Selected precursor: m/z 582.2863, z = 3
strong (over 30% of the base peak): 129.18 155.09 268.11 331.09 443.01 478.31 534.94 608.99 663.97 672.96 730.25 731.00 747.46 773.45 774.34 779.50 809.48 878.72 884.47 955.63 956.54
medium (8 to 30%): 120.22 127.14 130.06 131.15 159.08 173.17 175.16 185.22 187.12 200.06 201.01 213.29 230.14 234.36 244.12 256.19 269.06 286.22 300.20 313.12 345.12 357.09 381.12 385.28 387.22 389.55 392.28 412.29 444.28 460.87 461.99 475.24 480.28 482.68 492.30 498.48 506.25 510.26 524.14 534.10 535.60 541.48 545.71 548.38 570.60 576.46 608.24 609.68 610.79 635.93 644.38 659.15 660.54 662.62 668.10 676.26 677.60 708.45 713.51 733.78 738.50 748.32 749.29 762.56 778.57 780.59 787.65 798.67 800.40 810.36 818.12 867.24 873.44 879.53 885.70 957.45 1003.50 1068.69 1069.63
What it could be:
1. GAASDQFLAHAC(cam)ELVR (prob. 99%)
Mods: carbamidomethylation on C12; Molecular formula: C74H117N23O24S; Calculated monoisotopic mass: 1743.8363 Da; Backbone bonds with an ion: 9 of 15; Organism: Methylorubrum extorquens; Stretches of unproven order: G1-A2, D5-F7, C12-V15
Peak assignments: imm. F (120.22); b2 (129.18); y1 (175.16); y8^2 (478.31); y9^2 (534.94); b11^2 (535.60); y12^2 (730.25); y6 (747.46); y6 13C (748.32); y13^2 (773.45); y7 (884.47); y8 (955.63); y8 13C (956.54); y9 (1068.69)

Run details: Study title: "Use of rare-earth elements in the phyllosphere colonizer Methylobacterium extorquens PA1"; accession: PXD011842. Sample source (organism): Methylorubrum extorquens PA1. Recorded for this sample: strain: PA1; material: bacterial cells; setting: in planta (Arabidopsis thaliana phyllosphere). Digested with trypsin. Fragmentation: HCD; instrument: Orbitrap Fusion. MS2 resolution: low (0.5 m/z tolerance).